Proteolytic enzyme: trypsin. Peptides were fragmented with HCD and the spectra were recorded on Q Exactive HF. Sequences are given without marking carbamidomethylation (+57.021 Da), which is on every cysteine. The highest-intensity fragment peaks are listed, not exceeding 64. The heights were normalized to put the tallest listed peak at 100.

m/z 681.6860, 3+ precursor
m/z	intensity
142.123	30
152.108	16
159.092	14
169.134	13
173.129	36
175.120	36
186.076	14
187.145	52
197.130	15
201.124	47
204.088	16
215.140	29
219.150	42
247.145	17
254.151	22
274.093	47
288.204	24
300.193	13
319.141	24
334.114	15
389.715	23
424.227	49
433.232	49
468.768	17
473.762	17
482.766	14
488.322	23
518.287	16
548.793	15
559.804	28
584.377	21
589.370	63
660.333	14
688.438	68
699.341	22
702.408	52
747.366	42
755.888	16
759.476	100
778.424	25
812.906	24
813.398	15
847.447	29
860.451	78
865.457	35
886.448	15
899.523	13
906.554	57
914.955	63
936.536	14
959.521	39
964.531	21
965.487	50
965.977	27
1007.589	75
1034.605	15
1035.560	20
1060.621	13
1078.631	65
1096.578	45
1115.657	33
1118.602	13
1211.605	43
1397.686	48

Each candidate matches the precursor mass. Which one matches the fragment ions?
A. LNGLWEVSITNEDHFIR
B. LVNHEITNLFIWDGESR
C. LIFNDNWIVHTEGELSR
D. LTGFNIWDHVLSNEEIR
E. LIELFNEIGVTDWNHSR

D, sequence LTGFNIWDHVLSNEEIR. Matched ions (b and y): 3 for A, 2 for B, 2 for C, 17 for D and 3 for E.

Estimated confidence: 99%
Peak assignments:
159.09  imm. W
175.12  y1
187.15  a2
197.13  b2-H2O
215.14  b2
254.15  b3-H2O
288.20  y2
300.19  int. VLS
319.14  int. GFN
548.79  y9²⁺
660.33  y5
699.34  y11²⁺
747.37  y6
755.89  y12²⁺
812.91  y13²⁺
860.45  y7
886.45  y14²⁺
914.96  y15²⁺
959.52  y8
965.49  y16²⁺
1096.58  y9
1211.61  y10
1397.69  y11
Probably co-isolated: YLVFKPLREPGQSVPTFAVTSLLR/4 at m/z 680.39, with y4 488.32, y5 589.37, y6 688.44, y7 759.48, y9 1007.59